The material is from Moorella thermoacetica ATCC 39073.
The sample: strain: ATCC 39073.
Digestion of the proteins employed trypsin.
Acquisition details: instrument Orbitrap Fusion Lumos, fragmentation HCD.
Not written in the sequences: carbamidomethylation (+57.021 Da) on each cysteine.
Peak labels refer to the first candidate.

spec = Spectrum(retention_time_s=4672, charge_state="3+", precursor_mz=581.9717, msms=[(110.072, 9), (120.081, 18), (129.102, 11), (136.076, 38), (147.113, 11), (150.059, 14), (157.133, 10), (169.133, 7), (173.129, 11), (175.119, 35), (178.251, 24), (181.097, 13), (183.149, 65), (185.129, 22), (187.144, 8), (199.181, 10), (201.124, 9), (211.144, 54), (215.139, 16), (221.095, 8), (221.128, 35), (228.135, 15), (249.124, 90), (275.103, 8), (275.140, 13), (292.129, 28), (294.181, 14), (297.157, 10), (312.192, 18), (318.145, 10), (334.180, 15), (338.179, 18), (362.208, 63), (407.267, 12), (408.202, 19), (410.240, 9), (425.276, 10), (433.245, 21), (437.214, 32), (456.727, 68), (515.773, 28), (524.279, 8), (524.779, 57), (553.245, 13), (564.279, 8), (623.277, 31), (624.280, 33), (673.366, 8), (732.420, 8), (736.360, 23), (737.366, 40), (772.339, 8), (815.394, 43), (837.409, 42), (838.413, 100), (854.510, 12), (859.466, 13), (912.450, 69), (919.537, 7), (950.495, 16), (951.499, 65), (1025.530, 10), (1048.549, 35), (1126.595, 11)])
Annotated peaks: 175.12 is y1; 338.18 is y2; 815.39 is y6; 408.20 is y6++; 912.45 is y7; 456.73 is y7++; 1025.53 is y8; 292.13 is b2; 275.10 is b2-NH3; 294.18 is TLP-H2O internal; 312.19 is TLP internal; 110.07 is immonium H; 136.08 is immonium Y
Ranking:
  YQINVTLPPGWHYR [99%]
Modified residues: none; Monoisotopic mass: 1742.8893 Da; Precursor error: +2.3 ppm; Backbone bonds with an ion: 6 of 13; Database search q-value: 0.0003; Protein: Uncharacterized protein (Moth_0303, Q2RLQ2); Protein positions: 90-103; Protein's organism: Moorella thermoacetica; Measured neutral mass: 1742.893 Da; Residues whose order the peaks leave open: Y1-Q2, I3-T6, P9-H12
Probably co-isolated: IPLTIADFDR (2+), giving 211.14 is b2; 425.28 is b4; 437.21 is y3; 623.28 is y5; 736.36 is y6; 837.41 is y7; 950.50 is y8